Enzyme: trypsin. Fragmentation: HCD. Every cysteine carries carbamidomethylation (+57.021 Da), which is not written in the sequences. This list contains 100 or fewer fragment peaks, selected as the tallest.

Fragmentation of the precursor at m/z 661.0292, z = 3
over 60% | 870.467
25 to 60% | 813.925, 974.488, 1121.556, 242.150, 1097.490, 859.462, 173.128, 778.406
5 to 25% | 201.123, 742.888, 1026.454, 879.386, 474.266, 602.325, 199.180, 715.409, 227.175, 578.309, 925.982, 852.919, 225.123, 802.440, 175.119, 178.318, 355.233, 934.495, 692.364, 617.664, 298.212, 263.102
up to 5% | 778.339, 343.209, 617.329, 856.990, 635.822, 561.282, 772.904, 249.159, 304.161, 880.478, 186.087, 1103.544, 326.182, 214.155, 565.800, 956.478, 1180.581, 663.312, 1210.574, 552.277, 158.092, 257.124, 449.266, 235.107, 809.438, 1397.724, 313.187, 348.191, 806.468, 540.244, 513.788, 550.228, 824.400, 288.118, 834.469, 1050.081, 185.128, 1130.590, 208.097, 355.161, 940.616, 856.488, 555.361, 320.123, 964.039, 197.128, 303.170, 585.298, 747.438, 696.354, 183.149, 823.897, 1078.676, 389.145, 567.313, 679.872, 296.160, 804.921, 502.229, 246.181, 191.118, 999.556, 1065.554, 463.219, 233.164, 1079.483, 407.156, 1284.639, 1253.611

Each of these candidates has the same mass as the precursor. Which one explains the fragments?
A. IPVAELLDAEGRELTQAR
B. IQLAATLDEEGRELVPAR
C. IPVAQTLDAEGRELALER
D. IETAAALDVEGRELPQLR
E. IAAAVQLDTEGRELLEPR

Result: B, IQLAATLDEEGRELVPAR. Totals of matched b and y ions: 4 for A, 15 for B, 3 for C, 2 for D and 4 for E.

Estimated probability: 99%
Ions assigned:
175.119  y(1)+
343.209  y(3)+
555.361  y(5)+
449.266  y(8)++
513.788  y(9)++
578.309  y(10)++
635.822  y(11)++
692.364  y(12)++
742.888  y(13)++
778.406  y(14)++
813.925  y(15)++
870.467  y(16)++
934.495  y(17)++
242.150  b(2)+
355.233  b(3)+
158.092  y(1)-NH3+
326.182  y(3)-NH3+
1253.611  y(11)-NH3+
804.921  y(15)-H2O++
925.982  y(17)-NH3++
225.123  b(2)-NH3+
809.438  b(8)-NH3+
859.462  b(16)-H2O++
214.155  a(2)+
185.128  int(LA)
197.128  int(VP)
313.187  int(QLA)
Likely co-fragmented peptide: SLFDGSLQGIER (2+), giving b(2)+ 201.123, y(2)+ 304.161, b(3)+ 348.191, b(4)+ 463.219, y(4)+ 474.266, y(5)+ 602.325, y(6)+ 715.409, y(7)+ 802.440, y(9)+ 974.488, y(10)+ 1121.556